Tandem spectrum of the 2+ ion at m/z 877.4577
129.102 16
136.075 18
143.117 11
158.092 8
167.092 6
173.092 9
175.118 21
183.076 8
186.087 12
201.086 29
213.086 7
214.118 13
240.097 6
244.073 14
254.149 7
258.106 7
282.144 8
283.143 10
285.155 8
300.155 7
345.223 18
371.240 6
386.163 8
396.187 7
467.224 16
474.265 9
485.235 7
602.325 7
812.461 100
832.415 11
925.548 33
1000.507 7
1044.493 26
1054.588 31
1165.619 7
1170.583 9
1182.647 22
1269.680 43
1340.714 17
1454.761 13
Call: EAVNASQELPLQEGLR
Assignment confidence: very high, 99%
Lower-ranked matches: none in contention
PTMs: none | Formula: C74H124N22O27 | Monoisotopic mass: 1752.9006 Da | Matched intensity: 75% | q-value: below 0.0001 | From protein: Enoyl-CoA hydratase (PTTT1_LOCUS17467, A0A8J9TAR9) | Protein positions: 128-143 | Organism: Phaeodactylum tricornutum | Precursor neutral mass: 1752.901 Da
Fragment matches:
y1-NH3: 158.092
a2: 173.092
y1: 175.118
b2-H2O: 183.076
int. NA: 186.087
b2: 201.086
int. VN: 214.118
int. QE-H2O: 240.097
int. QE: 258.106
b3-H2O: 282.144
int. AVN: 285.155
b3: 300.155
y3: 345.223
b4-H2O: 396.187
b5-H2O: 467.224
y4: 474.265
b5: 485.235
y5: 602.325
y7: 812.461
y8: 925.548
y9: 1054.588
y10-NH3: 1165.619
y10: 1182.647
y11: 1269.680
y12: 1340.714
y13: 1454.761

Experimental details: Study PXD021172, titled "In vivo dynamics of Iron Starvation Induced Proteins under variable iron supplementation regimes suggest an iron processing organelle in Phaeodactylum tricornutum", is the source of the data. Sample from Phaeodactylum tricornutum. Experimental condition: material: cells. Protein digestion was performed with trypsin. Which instrument? Q Exactive Plus.